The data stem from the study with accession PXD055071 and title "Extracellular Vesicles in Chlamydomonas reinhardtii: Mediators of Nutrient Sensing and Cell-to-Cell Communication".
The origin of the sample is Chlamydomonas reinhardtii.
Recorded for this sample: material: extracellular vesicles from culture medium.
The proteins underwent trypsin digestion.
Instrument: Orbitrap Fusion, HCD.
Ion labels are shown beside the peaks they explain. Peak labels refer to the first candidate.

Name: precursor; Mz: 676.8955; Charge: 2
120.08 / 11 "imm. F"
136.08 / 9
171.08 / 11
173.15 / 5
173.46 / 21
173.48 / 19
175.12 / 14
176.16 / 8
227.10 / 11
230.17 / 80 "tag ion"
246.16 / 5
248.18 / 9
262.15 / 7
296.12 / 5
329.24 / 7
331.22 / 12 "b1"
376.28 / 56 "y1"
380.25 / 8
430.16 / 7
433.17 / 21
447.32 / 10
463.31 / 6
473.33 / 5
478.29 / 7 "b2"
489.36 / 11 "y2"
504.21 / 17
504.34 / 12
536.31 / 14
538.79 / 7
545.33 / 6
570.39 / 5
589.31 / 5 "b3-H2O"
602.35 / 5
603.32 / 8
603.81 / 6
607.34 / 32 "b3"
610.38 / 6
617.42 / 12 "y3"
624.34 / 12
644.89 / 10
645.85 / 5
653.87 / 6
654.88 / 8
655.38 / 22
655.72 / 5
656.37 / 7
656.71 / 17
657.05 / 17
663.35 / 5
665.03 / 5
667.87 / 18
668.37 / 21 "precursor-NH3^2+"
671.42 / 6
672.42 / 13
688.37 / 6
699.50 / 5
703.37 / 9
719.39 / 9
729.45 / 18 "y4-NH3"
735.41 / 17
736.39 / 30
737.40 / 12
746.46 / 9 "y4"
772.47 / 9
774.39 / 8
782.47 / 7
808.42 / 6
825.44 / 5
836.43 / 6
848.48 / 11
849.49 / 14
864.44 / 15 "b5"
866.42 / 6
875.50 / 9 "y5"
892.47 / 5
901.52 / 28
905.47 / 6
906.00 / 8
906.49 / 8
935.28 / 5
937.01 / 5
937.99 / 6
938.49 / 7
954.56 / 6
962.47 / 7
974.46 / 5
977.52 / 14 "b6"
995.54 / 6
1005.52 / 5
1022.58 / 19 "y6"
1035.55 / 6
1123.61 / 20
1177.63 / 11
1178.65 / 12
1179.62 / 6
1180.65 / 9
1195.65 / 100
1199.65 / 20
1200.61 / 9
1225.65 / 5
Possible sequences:
- [TMT6plex]-TFEEQLK[TMT6plex], 99%
Modified residues: a TMT 6/10/11-plex tag on the N-terminus and a TMT 6/10/11-plex tag on K7 | Error: +0.8 ppm | Intensity explained: 27% | Source protein: Uncharacterized protein (CHLRE_03g150900v5, A0A2K3DVQ5) | Location: 241-247 | Observed mass: 1351.776 Da